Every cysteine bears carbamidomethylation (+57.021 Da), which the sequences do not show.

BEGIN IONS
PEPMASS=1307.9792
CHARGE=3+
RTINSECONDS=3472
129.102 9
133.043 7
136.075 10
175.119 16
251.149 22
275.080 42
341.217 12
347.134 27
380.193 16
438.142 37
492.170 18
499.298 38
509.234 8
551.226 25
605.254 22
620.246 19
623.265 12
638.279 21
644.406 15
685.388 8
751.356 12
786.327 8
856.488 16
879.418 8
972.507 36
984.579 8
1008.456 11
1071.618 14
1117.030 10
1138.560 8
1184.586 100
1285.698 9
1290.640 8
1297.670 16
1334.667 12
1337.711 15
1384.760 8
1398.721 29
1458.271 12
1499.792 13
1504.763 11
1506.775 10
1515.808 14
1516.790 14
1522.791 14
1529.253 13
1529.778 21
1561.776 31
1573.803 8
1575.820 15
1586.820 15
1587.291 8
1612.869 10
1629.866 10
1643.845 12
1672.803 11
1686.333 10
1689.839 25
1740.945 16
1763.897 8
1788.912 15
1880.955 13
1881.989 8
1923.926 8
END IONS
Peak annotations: 175.12 [y1 +R], 499.30 [y5], 972.51 [y10], 1184.59 [y12 +PD], 1297.67 [y13 +L], 1398.72 [y14 +T], 1561.78 [y15 +Y], 1689.84 [y16 +Q], 1788.91 [y17 +V], 1138.56 [y21 2+], 1529.25 [y28 2+], 1686.33 [y31 2+ +SIN], 275.08 [b2 +[+43.0058]-AC], 438.14 [b3 +Y], 551.23 [b4 +L], 1117.03 [b19 2+], 1672.80 [y16-NH3], 620.25 [b5-H2O], 879.42 [b15-H2O 2+], 133.04 [imm. C(cam)], 136.08 [imm. Y]
Peptide: [+43.0058]-ACYLSINPQKDEALETEKVQYTLPDGSTLDVGPAR (90%)
Molecular formula: C169H269N45O60S
Monoisotopic mass: 3920.9102 Da
Explained intensity: 48%
Bonds covered: 14 of 34
Source protein: Beta-centractin (ACTR1B, P42025)
Residues: 221-255
Protein's organism: Homo sapiens
Order not shown by the fragments: A1-C2, S5-N7, P8-L14, E15-K18, P24-D25, G26-D30, V31-A34

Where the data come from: Species sampled: Homo sapiens. Conditions of this sample: clinical group: histologically normal; time: fetal; material: testis; extract: basic reversed-phase peptide fractionation; method: basic reversed-phase fractionation, LTQ Orbitrap Elite; fraction: 07. Protein digestion was performed with trypsin. Fragmentation was done with HCD.